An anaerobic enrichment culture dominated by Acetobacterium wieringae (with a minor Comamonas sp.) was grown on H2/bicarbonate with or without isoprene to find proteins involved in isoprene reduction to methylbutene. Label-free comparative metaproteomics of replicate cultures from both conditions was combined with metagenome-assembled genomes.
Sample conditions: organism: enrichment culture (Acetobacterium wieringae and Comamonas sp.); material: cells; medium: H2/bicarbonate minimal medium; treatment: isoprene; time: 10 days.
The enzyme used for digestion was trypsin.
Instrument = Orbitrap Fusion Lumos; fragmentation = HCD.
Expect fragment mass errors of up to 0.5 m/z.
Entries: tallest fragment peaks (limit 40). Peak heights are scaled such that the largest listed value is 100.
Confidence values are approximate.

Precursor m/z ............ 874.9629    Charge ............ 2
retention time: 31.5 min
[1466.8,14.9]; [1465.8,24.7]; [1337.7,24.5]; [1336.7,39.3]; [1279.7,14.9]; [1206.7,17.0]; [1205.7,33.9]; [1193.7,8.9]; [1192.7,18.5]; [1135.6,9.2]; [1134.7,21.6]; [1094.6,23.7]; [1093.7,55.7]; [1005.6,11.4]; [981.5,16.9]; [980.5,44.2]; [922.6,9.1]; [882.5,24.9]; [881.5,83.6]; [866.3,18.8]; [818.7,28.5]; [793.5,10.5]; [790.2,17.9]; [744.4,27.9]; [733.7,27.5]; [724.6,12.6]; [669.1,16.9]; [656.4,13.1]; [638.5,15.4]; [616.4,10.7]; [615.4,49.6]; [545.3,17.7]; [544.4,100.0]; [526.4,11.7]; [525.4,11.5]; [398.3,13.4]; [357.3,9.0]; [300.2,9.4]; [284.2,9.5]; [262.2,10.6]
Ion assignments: 262.2 -> y(2) | 544.4 -> y(5) | 615.4 -> y(6) | 744.4 -> y(7) | 881.5 -> y(8) | 980.5 -> y(9) | 1093.7 -> y(10) | 1192.7 -> y(11) | 1279.7 -> y(12) | 1336.7 -> y(13) | 669.1 -> y(13)²⁺ | 1465.8 -> y(14) | 733.7 -> y(14)²⁺ | 790.2 -> y(15)²⁺ | 818.7 -> y(16)²⁺ | 284.2 -> b(3) | 656.4 -> b(7) | 1005.6 -> b(10) | 1134.7 -> b(11) | 1205.7 -> b(12) | 526.4 -> y(5)-H2O | 724.6 -> y(14)-H2O²⁺ | 638.5 -> b(7)-H2O | 866.3 -> precursor-H2O²⁺ | 545.3 -> y(5)+i | 616.4 -> y(6)+i | 882.5 -> y(8)+i | 981.5 -> y(9)+i | 1094.6 -> y(10)+i | 1135.6 -> b(11)+i | 1193.7 -> y(11)+i | 1206.7 -> b(12)+i | 1337.7 -> y(13)+i | 1466.8 -> y(14)+i
Call: IGIEGSVLVHEAPGQDK, 99%
Explained intensity: 93%
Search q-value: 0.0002
Neutral mass: 1747.911 Da
Residues whose order the peaks leave open: P13-Q15, D16-K17